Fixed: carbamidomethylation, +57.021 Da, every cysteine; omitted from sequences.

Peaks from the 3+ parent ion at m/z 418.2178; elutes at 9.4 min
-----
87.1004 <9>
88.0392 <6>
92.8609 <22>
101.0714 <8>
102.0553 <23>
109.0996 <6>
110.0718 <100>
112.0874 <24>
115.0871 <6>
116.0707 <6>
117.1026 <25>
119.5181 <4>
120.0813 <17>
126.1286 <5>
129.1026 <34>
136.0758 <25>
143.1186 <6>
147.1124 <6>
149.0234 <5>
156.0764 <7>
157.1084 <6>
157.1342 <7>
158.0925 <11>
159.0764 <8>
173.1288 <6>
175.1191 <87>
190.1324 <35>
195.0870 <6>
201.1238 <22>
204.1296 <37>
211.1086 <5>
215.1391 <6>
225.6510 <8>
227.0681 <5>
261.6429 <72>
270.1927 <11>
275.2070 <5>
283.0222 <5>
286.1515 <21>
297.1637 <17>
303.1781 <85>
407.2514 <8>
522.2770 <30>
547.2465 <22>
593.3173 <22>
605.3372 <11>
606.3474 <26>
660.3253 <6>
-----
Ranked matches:
#1 RLHDAIEDQR: 99%
Mods: none; Theoretical neutral mass: 1251.6320 Da; Precursor mass error: -0.3 ppm; Explained intensity: 64%; Cleavages seen: 7 of 9; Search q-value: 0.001; Protein: Parvulin-like PPIase (LMG27198_21340, A0A9W6LS57); Position in protein: 389-398; Precursor neutral mass: 1251.632 Da; Residues whose order the peaks leave open: R1-L2, E7-D8
Annotation:
y1: 175.1191
y2: 303.1781
y4: 547.2465
y5: 660.3253
b2: 270.1927
b3: 407.2514
b3++: 204.1296
b4: 522.2770
b4++: 261.6429
b5: 593.3173
b5++: 297.1637
y1-H2O: 157.1084
y1-NH3: 158.0925
y2-NH3: 286.1515
immonium D: 88.0392
immonium Q: 101.0714
immonium E: 102.0553
immonium H: 110.0718
immonium R-NH3: 112.0874

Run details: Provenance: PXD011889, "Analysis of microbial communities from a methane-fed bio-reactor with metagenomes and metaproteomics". Recorded for this sample: organism: bioreactor microbial community (Methylocystis, Pseudoxanthomonas, Meiothermus); treatment: methane with selenate as electron acceptor. Protein digestion was performed with trypsin. For these measurements the instrument was Q Exactive Plus and fragmentation was done by HCD.